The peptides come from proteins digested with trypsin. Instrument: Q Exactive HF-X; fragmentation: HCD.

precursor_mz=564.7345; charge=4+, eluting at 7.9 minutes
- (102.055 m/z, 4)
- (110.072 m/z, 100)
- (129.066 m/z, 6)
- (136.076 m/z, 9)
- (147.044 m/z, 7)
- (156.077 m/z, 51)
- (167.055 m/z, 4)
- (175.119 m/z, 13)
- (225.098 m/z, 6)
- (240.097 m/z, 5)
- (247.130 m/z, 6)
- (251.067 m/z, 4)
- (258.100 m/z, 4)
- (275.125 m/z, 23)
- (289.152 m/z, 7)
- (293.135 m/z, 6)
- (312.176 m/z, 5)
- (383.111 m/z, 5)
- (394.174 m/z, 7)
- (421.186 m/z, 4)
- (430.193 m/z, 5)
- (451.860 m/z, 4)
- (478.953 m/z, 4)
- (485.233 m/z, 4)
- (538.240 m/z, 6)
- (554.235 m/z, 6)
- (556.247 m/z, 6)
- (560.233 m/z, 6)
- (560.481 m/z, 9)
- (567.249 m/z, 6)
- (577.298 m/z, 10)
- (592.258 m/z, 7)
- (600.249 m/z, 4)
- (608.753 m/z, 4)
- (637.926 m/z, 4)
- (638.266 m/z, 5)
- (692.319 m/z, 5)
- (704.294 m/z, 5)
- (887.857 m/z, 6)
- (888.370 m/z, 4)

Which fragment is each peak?
175.12  y1
312.18  y2
577.30  y4
289.15  y4++
692.32  y5
608.75  y9++
451.86  y10+++
554.24  y13+++
887.86  y15++
592.26  y15+++
637.93  y16+++
600.25  y9-NH3++
240.10  b2-H2O
102.06  a1
560.23  precursor-H2O++++
560.48  precursor-NH3++++
225.10  SH internal
110.07  immonium H
136.08  immonium Y
638.27  y16+++ M+1

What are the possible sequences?
EQSHGGGSYHEEEHDHQHR
Confidence in the match: 99%
Lower-ranked matches: nothing close

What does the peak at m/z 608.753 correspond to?
Peak at m/z 608.753, assigned y9++: the last 9 residues (EEEHDHQHR), charge 2+.

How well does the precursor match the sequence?
Taking 564.7354 as the calculated m/z, the error equals -1.6 ppm.